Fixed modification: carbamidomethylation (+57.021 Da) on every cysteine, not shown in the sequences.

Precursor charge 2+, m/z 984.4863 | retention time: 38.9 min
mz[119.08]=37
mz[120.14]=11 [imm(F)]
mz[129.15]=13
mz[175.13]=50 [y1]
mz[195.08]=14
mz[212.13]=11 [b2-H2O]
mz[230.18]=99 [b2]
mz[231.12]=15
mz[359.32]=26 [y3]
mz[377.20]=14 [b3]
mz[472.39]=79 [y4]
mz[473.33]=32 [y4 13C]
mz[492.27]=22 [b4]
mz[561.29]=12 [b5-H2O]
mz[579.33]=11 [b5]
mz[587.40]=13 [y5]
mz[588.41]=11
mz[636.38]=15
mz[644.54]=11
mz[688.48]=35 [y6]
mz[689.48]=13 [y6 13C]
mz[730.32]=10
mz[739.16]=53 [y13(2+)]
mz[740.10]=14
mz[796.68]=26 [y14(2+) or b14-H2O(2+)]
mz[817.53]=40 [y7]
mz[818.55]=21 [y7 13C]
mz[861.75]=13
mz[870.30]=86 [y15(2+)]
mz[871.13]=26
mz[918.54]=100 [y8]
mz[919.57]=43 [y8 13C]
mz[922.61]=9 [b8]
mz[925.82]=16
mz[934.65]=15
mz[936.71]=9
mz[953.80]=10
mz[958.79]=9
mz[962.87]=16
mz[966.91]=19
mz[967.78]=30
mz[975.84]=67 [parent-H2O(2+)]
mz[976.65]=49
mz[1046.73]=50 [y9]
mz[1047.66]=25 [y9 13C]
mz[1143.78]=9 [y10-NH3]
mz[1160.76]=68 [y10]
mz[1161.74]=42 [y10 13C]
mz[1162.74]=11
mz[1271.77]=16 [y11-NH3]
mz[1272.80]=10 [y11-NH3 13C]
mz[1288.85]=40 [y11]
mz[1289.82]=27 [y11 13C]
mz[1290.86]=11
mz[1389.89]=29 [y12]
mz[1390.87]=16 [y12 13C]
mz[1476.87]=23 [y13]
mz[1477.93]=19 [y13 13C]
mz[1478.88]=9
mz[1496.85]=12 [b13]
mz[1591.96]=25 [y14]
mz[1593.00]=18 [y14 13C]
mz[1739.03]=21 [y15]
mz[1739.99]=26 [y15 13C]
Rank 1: TQFDSTQNKTETDIALR - 0.99
Monoisotopic mass: 1966.9596 Da
Source protein: Uncharacterized protein (TGME49_239300, S8GG84)
Location: 371-387
Precursor neutral mass: 1966.958 Da
Residues the ladder does not order: T1-Q2, A15-L16

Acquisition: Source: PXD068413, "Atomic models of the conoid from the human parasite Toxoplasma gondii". Species of origin: Toxoplasma gondii. Digestion protease: trypsin. The instrument was Orbitrap Eclipse. Expect fragment mass errors of up to 0.5 m/z.